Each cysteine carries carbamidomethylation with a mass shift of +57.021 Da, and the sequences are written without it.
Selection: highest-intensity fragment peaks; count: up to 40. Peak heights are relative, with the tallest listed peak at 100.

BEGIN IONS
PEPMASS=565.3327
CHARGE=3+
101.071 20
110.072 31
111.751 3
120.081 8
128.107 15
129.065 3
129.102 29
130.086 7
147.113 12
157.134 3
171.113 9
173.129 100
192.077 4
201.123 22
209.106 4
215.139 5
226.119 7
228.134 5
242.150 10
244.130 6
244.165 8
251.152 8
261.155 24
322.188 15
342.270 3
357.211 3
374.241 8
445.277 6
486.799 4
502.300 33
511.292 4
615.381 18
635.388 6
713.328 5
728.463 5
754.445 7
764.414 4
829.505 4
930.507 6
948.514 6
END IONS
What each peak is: 147.113 y1; 261.155 y2; 374.241 y3; 445.277 y4; 502.300 y5; 615.381 y6; 728.463 y7; 829.505 y8; 201.123 b2; 635.388 b6; 129.102 y1-H2O; 130.086 y1-NH3; 244.130 y2-NH3; 357.211 y3-NH3; 948.514 b9-H2O; 173.129 a2; 101.071 internal GA-CO; 129.065 internal GA; 171.113 internal IG; 215.139 internal TI; 228.134 internal LN; 242.150 internal IGA; 251.152 internal HL; 322.188 internal LAH; 110.072 Imm-H
Shortlist:
1. TVLAHLETTIIGALNK | almost certain
Molecular formula: C76H132N20O23 | Error: -0.7 ppm | Intensity explained: 82% | Taxon: Cupriavidus necator | Precursor neutral mass: 1692.976 Da | Residues whose order the peaks leave open: T1-V2, L3-L6, E7-T8

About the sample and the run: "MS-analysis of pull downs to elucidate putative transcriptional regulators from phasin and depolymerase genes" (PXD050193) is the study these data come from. Sample source (organism): Cupriavidus necator H16. Experimental condition: strain: Re2058/pCB113 (derived from H16); material: promoter pull-down eluate from crude protein extract; medium: mineral salts medium with canola oil and urea; treatment: promoter DNA pull-down. The protein sample was treated with trypsin for digestion. Source instrument: Q Exactive HF. Where isotope peaks gave a fragment's charge, it was converted to its singly charged m/z.